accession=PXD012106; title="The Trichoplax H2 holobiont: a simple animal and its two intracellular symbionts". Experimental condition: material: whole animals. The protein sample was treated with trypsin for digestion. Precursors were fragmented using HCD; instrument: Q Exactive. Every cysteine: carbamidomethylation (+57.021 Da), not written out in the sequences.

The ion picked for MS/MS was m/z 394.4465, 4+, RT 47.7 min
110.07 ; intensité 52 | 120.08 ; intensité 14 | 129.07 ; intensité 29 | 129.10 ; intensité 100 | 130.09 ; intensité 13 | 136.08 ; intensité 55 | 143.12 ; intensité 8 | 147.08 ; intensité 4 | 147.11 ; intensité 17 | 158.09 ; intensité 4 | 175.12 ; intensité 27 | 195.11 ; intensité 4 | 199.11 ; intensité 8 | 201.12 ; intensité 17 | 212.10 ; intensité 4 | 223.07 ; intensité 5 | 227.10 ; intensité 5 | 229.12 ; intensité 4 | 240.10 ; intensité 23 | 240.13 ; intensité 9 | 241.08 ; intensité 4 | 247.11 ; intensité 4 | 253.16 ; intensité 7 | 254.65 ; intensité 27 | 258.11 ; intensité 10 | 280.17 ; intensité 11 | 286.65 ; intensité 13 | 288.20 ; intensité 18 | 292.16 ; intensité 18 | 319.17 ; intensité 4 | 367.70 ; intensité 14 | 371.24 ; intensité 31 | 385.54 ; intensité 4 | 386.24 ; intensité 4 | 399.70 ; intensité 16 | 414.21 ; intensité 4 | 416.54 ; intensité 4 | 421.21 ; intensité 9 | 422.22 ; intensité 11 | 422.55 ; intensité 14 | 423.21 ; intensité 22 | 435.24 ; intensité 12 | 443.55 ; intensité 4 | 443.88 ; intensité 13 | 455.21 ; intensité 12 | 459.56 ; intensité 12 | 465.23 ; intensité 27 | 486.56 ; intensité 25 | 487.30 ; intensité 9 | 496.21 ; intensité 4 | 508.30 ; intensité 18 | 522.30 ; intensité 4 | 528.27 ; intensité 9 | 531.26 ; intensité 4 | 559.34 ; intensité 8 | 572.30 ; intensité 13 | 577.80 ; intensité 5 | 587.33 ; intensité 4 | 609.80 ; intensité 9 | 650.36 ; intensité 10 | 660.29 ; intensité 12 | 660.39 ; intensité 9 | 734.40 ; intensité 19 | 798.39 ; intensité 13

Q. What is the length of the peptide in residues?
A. Peptide length = 12 residues.

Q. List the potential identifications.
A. VEQYKEPEHM(ox)LR
How sure: high

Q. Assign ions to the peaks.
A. y1 175.12 | y2 288.20 | y3 435.24 | y4 572.30 | y4^2 286.65 | y6 798.39 | y6^2 399.70 | y8^2 528.27 | y9^2 609.80 | b2 229.12 | y1-NH3 158.09 | y3-CH4SO 371.24 | y4-CH4SO 508.30 | y4-CH4SO^2 254.65 | y6-CH4SO 734.40 | y6-CH4SO^2 367.70 | y7-H2O^2 455.21 | y9-CH4SO^2 577.80 | a2 201.12 | internal YKE 421.21 | H immonium 110.07 | Y immonium 136.08